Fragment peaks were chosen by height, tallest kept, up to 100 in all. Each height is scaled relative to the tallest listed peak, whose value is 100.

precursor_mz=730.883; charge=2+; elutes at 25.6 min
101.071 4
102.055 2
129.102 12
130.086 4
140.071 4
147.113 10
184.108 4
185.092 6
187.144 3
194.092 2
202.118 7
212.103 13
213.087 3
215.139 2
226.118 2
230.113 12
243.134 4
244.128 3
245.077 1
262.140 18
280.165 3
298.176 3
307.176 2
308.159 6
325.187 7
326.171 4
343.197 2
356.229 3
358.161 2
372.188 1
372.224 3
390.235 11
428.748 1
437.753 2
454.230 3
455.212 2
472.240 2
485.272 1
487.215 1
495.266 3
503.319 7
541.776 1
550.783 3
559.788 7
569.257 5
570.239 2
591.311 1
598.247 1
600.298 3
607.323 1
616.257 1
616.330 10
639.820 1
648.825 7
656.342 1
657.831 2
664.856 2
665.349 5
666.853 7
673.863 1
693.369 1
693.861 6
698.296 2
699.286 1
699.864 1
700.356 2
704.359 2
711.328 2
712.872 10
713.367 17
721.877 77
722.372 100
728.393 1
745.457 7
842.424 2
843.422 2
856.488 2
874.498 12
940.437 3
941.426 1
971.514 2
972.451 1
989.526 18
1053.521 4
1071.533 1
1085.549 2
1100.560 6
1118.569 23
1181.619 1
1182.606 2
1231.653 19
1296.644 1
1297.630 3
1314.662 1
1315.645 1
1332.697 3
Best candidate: QTIEDEK(+114.04)LKDK
ID confidence: very high
Formula: C61H105N17O24
Calculated monoisotopic mass: 1459.7518 Da
From protein: Heat shock protein hsp-1 (hsp-1, P09446)
Residues: 552-562
Protein's organism: Caenorhabditis elegans
Peak identities: 101.071 is a1, 102.055 is immonium E, 129.102 is y1-H2O, 130.086 is y1-NH3, 147.113 is y1, 187.144 is int TI-CO, 202.118 is a2, 212.103 is b2-H2O, 213.087 is b2-NH3, 215.139 is int TI, 230.113 is b2, 243.134 is int IE, 244.128 is y2-H2O, 245.077 is int ED, 262.140 is y2, 325.187 is b3-H2O, 326.171 is b3-NH3, 343.197 is b3, 356.229 is int K(+114.04)L, 358.161 is int IED, 372.188 is int EK(+114.04), 372.224 is y3-H2O, 390.235 is y3, 428.748 is y6-H2O²⁺, 437.753 is y6²⁺, 454.230 is b4-H2O, 455.212 is b4-NH3, 472.240 is b4, 485.272 is int EK(+114.04)L, 487.215 is int DEK(+114.04), 495.266 is y7²⁺, 503.319 is y4, 550.783 is y8-H2O²⁺, 559.788 is y8²⁺, 569.257 is b5-H2O, 570.239 is b5-NH3, 591.311 is b9-H2O²⁺, 600.298 is int DEK(+114.04)L, 607.323 is y9-H2O²⁺, 616.257 is int EDEK(+114.04), 616.330 is y9²⁺, 648.825 is b10-H2O²⁺, 657.831 is b10²⁺, 666.853 is y10²⁺, 698.296 is b6-H2O, 699.286 is b6-NH3, 721.877 is precursor-H2O²⁺, 722.372 is precursor-NH3²⁺, 745.457 is y5, 856.488 is y6-H2O, 874.498 is y6, 940.437 is b7-H2O, 941.426 is b7-NH3, 971.514 is y7-H2O, 989.526 is y7, 1053.521 is b8-H2O, 1071.533 is b8, 1100.560 is y8-H2O, 1118.569 is y8, 1181.619 is b9-H2O, 1182.606 is b9-NH3, 1231.653 is y9, 1296.644 is b10-H2O, 1297.630 is b10-NH3, 1314.662 is b10, 1332.697 is y10

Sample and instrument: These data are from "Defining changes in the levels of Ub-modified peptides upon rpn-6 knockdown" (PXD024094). Taxonomy: Caenorhabditis elegans. Proteins were cut into peptides with trypsin. Which instrument and fragmentation? Q Exactive HF and HCD.